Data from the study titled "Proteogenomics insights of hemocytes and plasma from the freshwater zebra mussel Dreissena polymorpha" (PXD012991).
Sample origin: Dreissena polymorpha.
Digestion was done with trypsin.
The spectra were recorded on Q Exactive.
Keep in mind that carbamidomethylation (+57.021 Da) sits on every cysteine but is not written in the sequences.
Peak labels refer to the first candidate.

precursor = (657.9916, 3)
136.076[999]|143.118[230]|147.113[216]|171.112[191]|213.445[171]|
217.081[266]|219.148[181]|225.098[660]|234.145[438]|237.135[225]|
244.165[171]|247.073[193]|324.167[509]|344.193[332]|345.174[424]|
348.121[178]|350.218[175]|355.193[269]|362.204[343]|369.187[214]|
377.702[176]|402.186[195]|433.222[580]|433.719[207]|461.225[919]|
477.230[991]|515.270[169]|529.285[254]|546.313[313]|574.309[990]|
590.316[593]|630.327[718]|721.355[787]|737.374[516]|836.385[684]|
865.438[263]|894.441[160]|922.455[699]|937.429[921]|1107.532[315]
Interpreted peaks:
| m/z | ion |
|---|---|
| 147.113 | y1 +K |
| 234.145 | y2 +S |
| 362.204 | y3 +Q |
| 477.230 | y4 +D |
| 590.316 | y5 +I |
| 721.355 | y6 +M |
| 836.385 | y7 +D |
| 937.429 | y8 +T |
| 1107.532 | y10 +GL |
| 225.098 | b2 +SH |
| 324.167 | b3 +V |
| 461.225 | b4 +H |
| 574.309 | b5 +L |
| 737.374 | b6 +Y |
| 369.187 | b6^2+ |
| 865.438 | b7 +Q |
| 433.222 | b7^2+ |
| 922.455 | b8 +G |
| 344.193 | y3-H2O |
| 345.174 | y3-NH3 |
| 546.313 | a5 |
| 143.118 | int GL-CO |
| 171.112 | int GL |
| 217.081 | int TD |
| 237.135 | int HV |
| 247.073 | int DM |
| 348.121 | int TDM |
| 350.218 | int VHL |
| 136.076 | Imm-Y |
Likeliest peptide: SHVHLYQGLTDMIDQSK 0.99
Elemental formula: C85H134N24O28S; Calculated mass: 1970.9520 Da; Explained intensity: 84%; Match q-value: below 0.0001; Organism: Dreissena polymorpha; Neutral mass: 1970.953 Da; Residues whose order the peaks leave open: S1-H2